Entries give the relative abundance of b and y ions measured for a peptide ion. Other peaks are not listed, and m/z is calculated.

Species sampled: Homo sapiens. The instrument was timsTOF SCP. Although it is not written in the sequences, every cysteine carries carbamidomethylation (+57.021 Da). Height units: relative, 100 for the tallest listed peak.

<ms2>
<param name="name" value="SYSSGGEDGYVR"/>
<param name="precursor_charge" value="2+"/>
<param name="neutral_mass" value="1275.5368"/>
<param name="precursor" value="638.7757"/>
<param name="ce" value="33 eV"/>
<mz>251.103 274.187 338.135 437.251 482.188 494.272 609.299 738.342 795.363 840.301 852.385 939.417 1026.449</mz>
<i>91 27 28 63 70 65 40 46 87 19 76 97 100</i>
<ann>"b2" "y2" "b3" "y3" "b5" "y4" "y5" "y6" "y7" "b9" "y8" "y9" "y10"</ann>
</ms2>

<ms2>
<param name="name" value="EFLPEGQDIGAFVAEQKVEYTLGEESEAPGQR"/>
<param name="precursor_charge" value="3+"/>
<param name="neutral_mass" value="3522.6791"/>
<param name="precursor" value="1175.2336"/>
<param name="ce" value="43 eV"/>
<mz>277.118 390.202 457.252 487.255 528.289 616.298 637.305 657.331 673.319 801.378 873.406 896.939 979.997 1029.489 1059.470 1061.008 1110.543 1176.573 1248.106 1273.602 1567.749</mz>
<i>75 66 91 52 61 57 90 59 61 52 89 68 7 59 61 98 57 88 100 80 77</i>
<ann>"b2" "b3" "y4" "b4" "y5" "b5" "y12(2+)" "y6" "b6" "b7" "y8" "y16(2+)" "b18(2+)" "b9" "y10" "y19(2+)" "y20(2+)" "b21(2+)" "y23(2+)" "y12" "y29(2+)"</ann>
</ms2>

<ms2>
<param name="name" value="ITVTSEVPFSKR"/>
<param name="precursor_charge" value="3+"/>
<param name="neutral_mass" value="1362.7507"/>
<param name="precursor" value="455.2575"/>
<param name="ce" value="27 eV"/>
<mz>317.687 390.246 415.255 475.259 525.783 537.314 575.317 625.841 631.330 634.367 730.398 733.436 862.478 949.510 1050.558</mz>
<i>18 17 13 42 29 19 18 30 15 100 18 27 10 16 12</i>
<ann>"y5(2+)" "y3" "b4" "y8(2+)" "y9(2+)" "y4" "y10(2+)" "y11(2+)" "b6" "y5" "b7" "y6" "y7" "y8" "y9"</ann>
</ms2>

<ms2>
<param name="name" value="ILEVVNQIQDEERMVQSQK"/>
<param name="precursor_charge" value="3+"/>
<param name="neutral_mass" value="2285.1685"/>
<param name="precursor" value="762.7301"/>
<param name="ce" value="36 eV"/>
<mz>227.175 356.218 455.286 490.262 720.371 745.867 866.918 916.452 965.986 1030.507 1037.599 1087.050</mz>
<i>62 68 100 28 97 33 51 73 73 68 55 78</i>
<ann>"b2" "b3" "b4" "y4" "y6" "y12(2+)" "y14(2+)" "y15(2+)" "y16(2+)" "y17(2+)" "b9" "y18(2+)"</ann>
</ms2>

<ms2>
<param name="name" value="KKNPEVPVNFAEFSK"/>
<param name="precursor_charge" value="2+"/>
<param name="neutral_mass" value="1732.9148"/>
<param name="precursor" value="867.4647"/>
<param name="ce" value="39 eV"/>
<mz>371.240 381.213 597.336 696.404 842.404 892.525 1038.526 1353.716</mz>
<i>85 96 62 100 8 55 43 18</i>
<ann>"b3" "y3" "b5" "b6" "y7" "b8" "y9" "b12"</ann>
</ms2>

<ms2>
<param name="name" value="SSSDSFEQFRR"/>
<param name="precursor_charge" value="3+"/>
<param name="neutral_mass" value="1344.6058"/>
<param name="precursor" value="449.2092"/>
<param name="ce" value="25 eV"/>
<mz>303.677 368.198 377.130 441.733 478.288 485.249 542.762 586.254 586.278 606.347 629.794 735.390</mz>
<i>48 49 45 65 38 95 100 61 90 24 79 30</i>
<ann>"y4(2+)" "y5(2+)" "b4" "y6(2+)" "y3" "y7(2+)" "y8(2+)" "b10(2+)" "y9(2+)" "y4" "y10(2+)" "y5"</ann>
</ms2>